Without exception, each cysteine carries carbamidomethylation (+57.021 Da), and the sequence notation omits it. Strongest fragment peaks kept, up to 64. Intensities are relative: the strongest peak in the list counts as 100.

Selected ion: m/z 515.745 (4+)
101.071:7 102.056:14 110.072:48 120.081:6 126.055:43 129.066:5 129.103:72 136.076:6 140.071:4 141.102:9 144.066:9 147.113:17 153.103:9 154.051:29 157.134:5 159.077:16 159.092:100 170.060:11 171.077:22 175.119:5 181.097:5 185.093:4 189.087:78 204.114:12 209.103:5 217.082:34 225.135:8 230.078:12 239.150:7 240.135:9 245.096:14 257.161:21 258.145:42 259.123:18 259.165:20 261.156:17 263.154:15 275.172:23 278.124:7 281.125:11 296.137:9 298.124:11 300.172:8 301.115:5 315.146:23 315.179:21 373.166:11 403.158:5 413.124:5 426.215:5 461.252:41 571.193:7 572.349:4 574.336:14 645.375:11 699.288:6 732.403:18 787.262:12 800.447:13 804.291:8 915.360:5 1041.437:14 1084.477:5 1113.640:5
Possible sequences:
* SESAHCDKINDASALWQK	very strong
PTMs: only the fixed ones; Elemental formula: C86H134N26O31S; Theoretical neutral mass: 2058.9429 Da; Explained intensity: 61%; Backbone bonds with an ion: 9 of 17; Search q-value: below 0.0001; Stretches of unproven order: S1-E2, S3-D7, I9-A12
Marked peaks: 147.113 = y1, 275.172 = y2, 461.252 = y3, 574.336 = y4, 645.375 = y5, 732.403 = y6, 217.082 = b2, 787.262 = b7, 915.360 = b8, 129.103 = y1-18, 257.161 = y2-18, 258.145 = y2-17, 699.288 = b13-18^2, 189.087 = a2, 159.077 = int. SA, 209.103 = int. AH, 230.078 = int. ND, 278.124 = int. SAH-18, 296.137 = int. SAH, 300.172 = int. LW, 301.115 = int. NDA, 315.146 = int. WQ, 413.124 = int. HCD, 101.071 = immonium Q, 102.056 = immonium E, 110.072 = immonium H, 159.092 = immonium W

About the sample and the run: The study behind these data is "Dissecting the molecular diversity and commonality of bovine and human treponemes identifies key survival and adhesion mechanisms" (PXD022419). Conditions of this sample: material: cell pellet. The peptides come from proteins digested with trypsin. Acquisition was done on Q Exactive.